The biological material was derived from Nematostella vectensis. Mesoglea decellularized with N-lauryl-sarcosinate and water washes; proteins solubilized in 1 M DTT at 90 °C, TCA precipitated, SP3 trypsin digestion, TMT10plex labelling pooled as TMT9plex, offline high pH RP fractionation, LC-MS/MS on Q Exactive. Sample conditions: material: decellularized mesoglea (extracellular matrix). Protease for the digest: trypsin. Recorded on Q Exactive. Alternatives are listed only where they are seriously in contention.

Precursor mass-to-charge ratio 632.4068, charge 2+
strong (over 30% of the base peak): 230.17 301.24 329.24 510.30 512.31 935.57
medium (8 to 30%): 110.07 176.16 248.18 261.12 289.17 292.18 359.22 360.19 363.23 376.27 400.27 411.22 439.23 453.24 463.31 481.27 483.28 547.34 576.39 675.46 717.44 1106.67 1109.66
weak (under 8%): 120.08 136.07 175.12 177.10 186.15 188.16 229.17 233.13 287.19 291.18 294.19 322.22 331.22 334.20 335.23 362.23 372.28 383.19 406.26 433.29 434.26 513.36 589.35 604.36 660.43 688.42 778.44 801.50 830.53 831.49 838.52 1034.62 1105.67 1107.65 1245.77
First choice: (+229.16)-VPYVLSK(+229.16) - high, 99%
Molecular formula: C55[13C]8H104N10[15N]2O14 | Calculated mass: 1262.8004 Da | Error: -1.1 ppm | Cleavages seen: 6 of 6 | Observed mass: 1262.799 Da
Fragment ions: 136.07 is imm. Y, 230.17 is tag ion, 301.24 is a_1, 329.24 is b_1, 360.19 is int(PYV), 376.27 is y_1, 463.31 is y_2, 576.39 is y_3, 589.35 is b_3, 660.43 is a_4, 675.46 is y_4, 688.42 is b_4, 801.50 is b_5, 838.52 is y_5, 935.57 is y_6